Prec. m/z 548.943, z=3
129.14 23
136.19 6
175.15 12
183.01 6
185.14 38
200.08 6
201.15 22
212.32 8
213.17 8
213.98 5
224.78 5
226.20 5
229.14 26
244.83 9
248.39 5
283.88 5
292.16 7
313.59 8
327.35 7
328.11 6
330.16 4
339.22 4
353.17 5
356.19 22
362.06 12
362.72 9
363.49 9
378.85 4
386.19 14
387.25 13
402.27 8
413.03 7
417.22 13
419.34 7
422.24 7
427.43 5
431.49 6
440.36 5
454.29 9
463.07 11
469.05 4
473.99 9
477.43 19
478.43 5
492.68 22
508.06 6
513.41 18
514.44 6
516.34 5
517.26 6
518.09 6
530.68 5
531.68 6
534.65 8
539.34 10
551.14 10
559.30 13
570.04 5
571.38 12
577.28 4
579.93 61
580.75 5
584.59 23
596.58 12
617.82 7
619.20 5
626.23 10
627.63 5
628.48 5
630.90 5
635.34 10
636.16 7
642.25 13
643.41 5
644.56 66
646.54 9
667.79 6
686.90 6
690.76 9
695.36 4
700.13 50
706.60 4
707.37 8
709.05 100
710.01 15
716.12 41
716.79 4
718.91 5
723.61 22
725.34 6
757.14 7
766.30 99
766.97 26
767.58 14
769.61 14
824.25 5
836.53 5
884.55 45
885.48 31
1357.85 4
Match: LDEEGSRDVQVIER
Conf.: secure, 99%
Mods: none
Intensity explained: 37%
Fragment matches:
175.15  y1
417.22  y3
516.34  y4
508.06  y8^2
551.14  y9^2
579.93  y10^2
709.05  y12^2
766.30  y13^2
229.14  b2
626.23  y5-H2O
725.34  y6-H2O
635.34  y11-H2O^2
700.13  y12-H2O^2
201.15  a2
330.16  a3
644.56  y11^2 or y5

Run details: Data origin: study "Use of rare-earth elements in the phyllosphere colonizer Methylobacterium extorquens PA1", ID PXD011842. The material is from Methylorubrum extorquens PA1. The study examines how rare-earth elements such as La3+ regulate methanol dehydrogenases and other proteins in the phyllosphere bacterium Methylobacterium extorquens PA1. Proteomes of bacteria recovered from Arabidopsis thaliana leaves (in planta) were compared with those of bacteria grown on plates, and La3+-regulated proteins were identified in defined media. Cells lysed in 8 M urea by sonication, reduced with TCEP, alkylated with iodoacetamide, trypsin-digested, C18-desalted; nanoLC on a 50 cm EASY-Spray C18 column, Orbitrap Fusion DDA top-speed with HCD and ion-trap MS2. The sample: strain: PA1; material: bacterial cells. Proteins were proteolysed with trypsin. Fragmentation: HCD; instrument: Orbitrap Fusion. Fragments were measured at unit resolution, so match them within 0.5 m/z.